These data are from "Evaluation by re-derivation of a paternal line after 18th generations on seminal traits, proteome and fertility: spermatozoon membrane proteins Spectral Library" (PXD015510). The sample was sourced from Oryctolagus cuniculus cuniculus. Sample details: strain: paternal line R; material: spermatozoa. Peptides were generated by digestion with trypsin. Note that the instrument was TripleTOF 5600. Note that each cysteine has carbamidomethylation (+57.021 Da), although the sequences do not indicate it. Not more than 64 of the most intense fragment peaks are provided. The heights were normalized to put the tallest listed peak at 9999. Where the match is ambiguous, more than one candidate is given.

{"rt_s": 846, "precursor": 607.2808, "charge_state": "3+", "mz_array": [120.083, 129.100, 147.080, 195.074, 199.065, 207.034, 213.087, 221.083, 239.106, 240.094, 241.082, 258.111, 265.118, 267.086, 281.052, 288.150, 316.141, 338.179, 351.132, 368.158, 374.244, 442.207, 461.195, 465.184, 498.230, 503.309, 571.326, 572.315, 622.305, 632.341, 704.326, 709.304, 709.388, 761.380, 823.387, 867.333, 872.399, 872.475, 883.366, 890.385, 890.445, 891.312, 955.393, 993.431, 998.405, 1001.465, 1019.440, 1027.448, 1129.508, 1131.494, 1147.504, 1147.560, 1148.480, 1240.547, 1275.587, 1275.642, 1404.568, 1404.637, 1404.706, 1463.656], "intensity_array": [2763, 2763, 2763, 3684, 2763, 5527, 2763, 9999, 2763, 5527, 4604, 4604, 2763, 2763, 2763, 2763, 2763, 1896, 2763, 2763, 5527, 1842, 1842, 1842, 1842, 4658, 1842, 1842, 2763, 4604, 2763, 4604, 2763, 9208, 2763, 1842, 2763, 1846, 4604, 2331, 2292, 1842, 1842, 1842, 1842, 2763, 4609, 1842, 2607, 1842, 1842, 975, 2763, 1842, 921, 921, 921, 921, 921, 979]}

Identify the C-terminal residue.
Lysine [K].

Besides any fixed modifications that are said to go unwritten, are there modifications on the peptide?
None to report.

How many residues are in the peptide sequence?
Its length is 15 residues.

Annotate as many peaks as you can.
288.150  b3+
374.244  y3+
632.341  y5+
761.380  y6+
823.387  y13++
872.399  y7-H2O+
1001.465  y8-H2O+
1129.508  y9-H2O+
1147.504  y9+
1275.587  y10+
1404.637  y11+

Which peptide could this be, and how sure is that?
SSLQEQQEEEEEARK (99%)

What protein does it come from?
Myosin-10 (MYH10, A0A5F9CXR1), residues 1377 to 1391.

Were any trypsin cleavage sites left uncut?
Number missed: 1, directly after R14.